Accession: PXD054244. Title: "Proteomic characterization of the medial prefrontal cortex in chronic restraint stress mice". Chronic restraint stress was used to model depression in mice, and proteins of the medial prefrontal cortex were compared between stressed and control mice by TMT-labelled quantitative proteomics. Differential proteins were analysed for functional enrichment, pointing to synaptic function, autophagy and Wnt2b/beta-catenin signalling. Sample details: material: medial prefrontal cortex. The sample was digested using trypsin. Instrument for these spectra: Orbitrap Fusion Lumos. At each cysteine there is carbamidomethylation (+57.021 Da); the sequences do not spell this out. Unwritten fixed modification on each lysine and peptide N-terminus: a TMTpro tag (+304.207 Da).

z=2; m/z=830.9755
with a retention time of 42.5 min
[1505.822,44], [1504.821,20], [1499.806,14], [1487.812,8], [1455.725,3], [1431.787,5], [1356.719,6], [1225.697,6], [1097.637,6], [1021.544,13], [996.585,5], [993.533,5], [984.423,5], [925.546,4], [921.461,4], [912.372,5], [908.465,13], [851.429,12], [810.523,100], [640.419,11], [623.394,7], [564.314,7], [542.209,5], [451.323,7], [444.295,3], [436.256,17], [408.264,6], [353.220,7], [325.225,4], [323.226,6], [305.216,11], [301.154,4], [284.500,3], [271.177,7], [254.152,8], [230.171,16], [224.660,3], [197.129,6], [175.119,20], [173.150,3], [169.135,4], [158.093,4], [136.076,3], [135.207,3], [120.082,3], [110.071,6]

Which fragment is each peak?
158.09 is y1-NH3, 169.14 is int PV-CO, 175.12 is y1, 197.13 is int PV, 254.15 is int PVG, 271.18 is y2-NH3, 301.15 is int QTA, 305.22 is cleaved tag, 353.22 is int PVGV, 408.26 is a1, 436.26 is b1, 444.30 is y4, 564.31 is b2, 623.39 is y6-NH3, 640.42 is y6, 810.52 is y8, 851.43 is b5, 925.55 is y9, 993.53 is a7, 996.59 is y10, 1021.54 is b7, 1097.64 is y11, 1225.70 is y12, 1356.72 is b11-NH3

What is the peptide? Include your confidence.
1. MQTADGLPVGVLR | high

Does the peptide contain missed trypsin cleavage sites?
Missed sites: 0.

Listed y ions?
y1, y4, y6, y8, y9, y10, y11 and y12.

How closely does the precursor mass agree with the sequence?
Since the calculated m/z is 830.9724, the error works out to +3.7 ppm.